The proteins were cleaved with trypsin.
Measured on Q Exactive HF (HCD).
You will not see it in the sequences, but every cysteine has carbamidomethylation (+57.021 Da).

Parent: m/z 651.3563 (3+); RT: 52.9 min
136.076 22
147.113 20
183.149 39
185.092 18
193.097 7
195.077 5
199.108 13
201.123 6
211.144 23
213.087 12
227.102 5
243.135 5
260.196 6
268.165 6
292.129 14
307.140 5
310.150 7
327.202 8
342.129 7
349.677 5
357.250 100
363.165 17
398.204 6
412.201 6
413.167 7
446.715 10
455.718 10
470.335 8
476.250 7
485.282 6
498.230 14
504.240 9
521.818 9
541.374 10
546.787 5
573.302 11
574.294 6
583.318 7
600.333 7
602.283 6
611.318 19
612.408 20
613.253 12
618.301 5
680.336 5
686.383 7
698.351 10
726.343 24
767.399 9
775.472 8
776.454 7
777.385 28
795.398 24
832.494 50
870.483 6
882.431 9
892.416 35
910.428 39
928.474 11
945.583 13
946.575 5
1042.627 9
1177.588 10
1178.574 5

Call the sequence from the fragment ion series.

Neutral mass 1951.047 Da (precursor m/z 651.3563, 3+).

y ions in order from the C-terminus, measured from water plus a proton (19.018):
y1 147.113: +128.095 = K
y2 260.196: +113.083 = L/I
y3 357.250: +97.054 = P
y4 470.335: +113.085 = L/I
y5 541.374: +71.039 = A
y6 612.408: +71.034 = A
y7 775.472: +163.064 = Y
y8 832.494: +57.022 = G
y9 945.583: +113.089 = L/I
y10 1042.627: +97.044 = P
Gap from the last y ion to MH+: 909.43 = residues left unassigned

b ladder, read from the N-terminal end, beginning with a proton (1.007):
b2 213.087: +212.080 = possibly D + P
b3 342.129: +129.042 = E
b5 613.253: +271.124 = possibly D + R
b6 726.343: +113.090 = L/I
b8 910.428: +184.085 = possibly P + S
b? 1177.588: +267.160 = residues left unassigned

Partial sequence: (212.080 Da)E(271.124 Da)L(184.085 Da)PLGYAALPLK. L stands for leucine or isoleucine, which have the same mass.

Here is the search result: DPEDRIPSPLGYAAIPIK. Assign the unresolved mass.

212.080: DP, 212.080 by calculation
271.124: DR, 271.128 by calculation
184.085: PS, 184.085 by calculation
The whole peptide comes to 1951.041 Da, against 1951.047 measured.

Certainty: high
Assignments: y3 357.250 | y8 832.494 | internal IP-CO 183.149 | b8 910.428 | b8-H2O 892.416 | b6 726.343 | internal IP 211.144 | immonium Y 136.076 | y1 147.113 | y6 612.408 | internal PEDRI 611.318 | a2 185.092 | internal GYAA 363.165 | internal PEDR 498.230 | internal GYA 292.129 | internal PE-CO 199.108 | y9 945.583 | b5 613.253 | b2 213.087 | internal PLGYAA 573.302 | b11 1177.588 | b8²⁺ 455.718 | a6 698.351 | y5 541.374 | b8-H2O²⁺ 446.715 | a8 882.431 | y10 1042.627 | b9²⁺ 504.240 | y10²⁺ 521.818 | y7 775.472 | y4 470.335 | b3 342.129 | b7²⁺ 412.201 | internal PLG 268.165 | y2 260.196 | y16²⁺ 870.483 | b2-H2O 195.077 | internal PE 227.102